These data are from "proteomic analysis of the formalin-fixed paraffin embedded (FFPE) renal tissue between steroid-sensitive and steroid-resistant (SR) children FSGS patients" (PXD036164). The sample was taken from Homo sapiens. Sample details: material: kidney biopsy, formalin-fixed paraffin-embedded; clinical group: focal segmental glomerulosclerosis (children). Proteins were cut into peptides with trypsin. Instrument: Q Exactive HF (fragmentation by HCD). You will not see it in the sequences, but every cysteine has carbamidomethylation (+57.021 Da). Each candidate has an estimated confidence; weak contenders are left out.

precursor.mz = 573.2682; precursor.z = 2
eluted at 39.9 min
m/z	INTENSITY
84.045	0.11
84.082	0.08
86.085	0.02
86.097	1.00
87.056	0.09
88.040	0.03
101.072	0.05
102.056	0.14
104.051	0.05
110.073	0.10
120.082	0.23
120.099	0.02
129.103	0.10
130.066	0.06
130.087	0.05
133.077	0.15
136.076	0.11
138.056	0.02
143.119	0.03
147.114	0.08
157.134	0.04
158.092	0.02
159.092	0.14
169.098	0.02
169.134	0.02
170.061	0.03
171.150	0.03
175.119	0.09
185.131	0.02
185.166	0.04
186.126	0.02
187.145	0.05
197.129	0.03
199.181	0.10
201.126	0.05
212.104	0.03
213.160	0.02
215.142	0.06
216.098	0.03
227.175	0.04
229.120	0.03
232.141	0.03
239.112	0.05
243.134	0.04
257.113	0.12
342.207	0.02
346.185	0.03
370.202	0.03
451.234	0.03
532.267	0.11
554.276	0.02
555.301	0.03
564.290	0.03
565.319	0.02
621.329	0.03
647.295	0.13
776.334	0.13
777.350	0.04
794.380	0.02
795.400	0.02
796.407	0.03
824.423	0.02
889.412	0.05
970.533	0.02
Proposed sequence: (+27.99)-VELEDWNGR, 0.85
Chemical formula: C49H72N14O18 | Theoretical neutral mass: 1144.5149 Da | Matched intensity: 53% | Cleavages seen: 7 of 8 | Precursor neutral mass: 1144.522 Da
Fragment assignments:
86.097 imm. L/I
102.056 imm. E
159.092 imm. W
776.334 y6+
647.295 y5+
257.113 b2+
84.045 imm. E-H2O
532.267 y4+
87.056 imm. N
175.119 y1+
215.142 internal-EL-CO
889.412 y7+
243.134 internal-EL
229.120 a2+
88.040 imm. D
346.185 y3+
370.202 b3+
232.141 y2+
342.207 a3+
158.092 y1-NH3+